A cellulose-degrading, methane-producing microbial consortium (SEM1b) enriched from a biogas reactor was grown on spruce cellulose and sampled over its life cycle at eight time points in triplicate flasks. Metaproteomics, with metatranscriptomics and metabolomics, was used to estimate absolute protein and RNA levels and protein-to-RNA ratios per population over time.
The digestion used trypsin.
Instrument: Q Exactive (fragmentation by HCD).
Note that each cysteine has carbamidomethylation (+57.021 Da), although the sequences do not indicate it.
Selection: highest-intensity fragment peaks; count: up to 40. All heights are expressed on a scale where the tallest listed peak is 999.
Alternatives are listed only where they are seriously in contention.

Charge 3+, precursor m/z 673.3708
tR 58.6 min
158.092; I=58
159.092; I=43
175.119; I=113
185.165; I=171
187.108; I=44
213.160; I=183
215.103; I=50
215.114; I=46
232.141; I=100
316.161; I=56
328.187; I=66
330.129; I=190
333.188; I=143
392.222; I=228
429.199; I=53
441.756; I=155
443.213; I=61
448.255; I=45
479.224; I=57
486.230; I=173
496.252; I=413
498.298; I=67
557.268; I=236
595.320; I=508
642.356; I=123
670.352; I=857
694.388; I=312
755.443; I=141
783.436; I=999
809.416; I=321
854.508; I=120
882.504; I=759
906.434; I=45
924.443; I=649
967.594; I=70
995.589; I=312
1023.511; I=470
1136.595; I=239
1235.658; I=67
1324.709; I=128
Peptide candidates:
- RVDDAIIVLVDDVVYTGR - 99%
PTMs: none
Theoretical neutral mass: 2017.0844 Da
Precursor error: +3.1 ppm
Cleavages seen: 14 of 17
Marked peaks: [(783.436, "b7"), (670.352, "b6"), (882.504, "b8"), (924.443, "y8"), (595.320, "y5"), (1023.511, "y9"), (496.252, "y4"), (809.416, "y7"), (694.388, "y6"), (995.589, "b9"), (1136.595, "y10"), (557.268, "b5"), (392.222, "b7(2+)"), (330.129, "internal-VDD"), (213.160, "internal-IV"), (486.230, "b4"), (185.165, "internal-IV-CO"), (441.756, "b8(2+)"), (333.188, "y3"), (755.443, "a7"), (1324.709, "b12"), (642.356, "a6"), (854.508, "a8"), (175.119, "y1"), (232.141, "y2"), (967.594, "a9"), (1235.658, "y11"), (498.298, "b9(2+)"), (328.187, "internal-LVD"), (443.213, "internal-LVDD"), (158.092, "y1-NH3"), (479.224, "y4-NH3"), (316.161, "y3-NH3"), (429.199, "internal-VDDV"), (215.103, "internal-VD"), (215.114, "y2-NH3"), (906.434, "y8-H2O"), (187.108, "internal-VD-CO")]